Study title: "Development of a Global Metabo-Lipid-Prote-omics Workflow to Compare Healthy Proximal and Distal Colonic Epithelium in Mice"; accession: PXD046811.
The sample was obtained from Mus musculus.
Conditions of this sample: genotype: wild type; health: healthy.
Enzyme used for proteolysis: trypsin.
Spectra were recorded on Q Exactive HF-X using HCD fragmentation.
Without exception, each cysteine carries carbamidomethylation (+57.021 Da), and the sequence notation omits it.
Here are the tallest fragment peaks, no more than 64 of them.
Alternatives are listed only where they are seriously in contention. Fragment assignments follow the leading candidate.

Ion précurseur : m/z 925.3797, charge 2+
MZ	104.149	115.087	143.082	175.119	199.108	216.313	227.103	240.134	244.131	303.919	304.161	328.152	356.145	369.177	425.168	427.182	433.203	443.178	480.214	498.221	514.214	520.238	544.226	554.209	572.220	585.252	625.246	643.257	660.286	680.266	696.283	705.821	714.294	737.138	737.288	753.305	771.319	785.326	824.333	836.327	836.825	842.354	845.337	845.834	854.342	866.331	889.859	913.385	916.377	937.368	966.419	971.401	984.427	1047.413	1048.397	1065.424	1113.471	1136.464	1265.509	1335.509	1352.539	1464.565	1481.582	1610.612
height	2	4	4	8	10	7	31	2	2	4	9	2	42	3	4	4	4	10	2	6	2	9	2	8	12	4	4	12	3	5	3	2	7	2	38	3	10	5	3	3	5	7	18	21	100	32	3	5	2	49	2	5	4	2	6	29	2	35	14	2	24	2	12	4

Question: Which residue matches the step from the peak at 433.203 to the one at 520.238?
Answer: Observed 87.035, residue mass 87.032, matched to serine (S).

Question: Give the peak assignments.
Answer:
  115.087 a2
  143.082 b2
  175.119 y1
  199.108 PE-CO internal
  227.103 PE internal
  240.134 b3
  304.161 y2
  356.145 PEE internal
  369.177 b4
  427.182 APEE internal
  433.203 y3
  443.178 PEES internal
  498.221 b5
  520.238 y4
  572.220 PEESE internal
  585.252 b6
  643.257 PEESEA internal
  680.266 y5
  696.283 b7-H2O
  714.294 b7
  737.288 y6
  785.326 b8
  845.337 y15-H2O 2+
  845.834 y15-NH3 2+
  854.342 y15 2+
  866.331 y7
  889.859 y16 2+
  913.385 b9
  916.377 precursor-H2O 2+
  937.368 y8
  966.419 b10-H2O
  984.427 b10
  1047.413 y9-H2O
  1048.397 y9-NH3
  1065.424 y9
  1113.471 b11
  1136.464 y10
  1265.509 y11
  1335.509 y12-NH3
  1352.539 y12
  1464.565 y13-NH3
  1481.582 y13
  1610.612 y14

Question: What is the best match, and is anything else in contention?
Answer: AAPEESEAQAEGCSEER
ID confidence: high

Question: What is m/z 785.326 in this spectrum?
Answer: The identity of the m/z 785.326 peak is b8: the first 8 residues (AAPEESEA), charge 1+.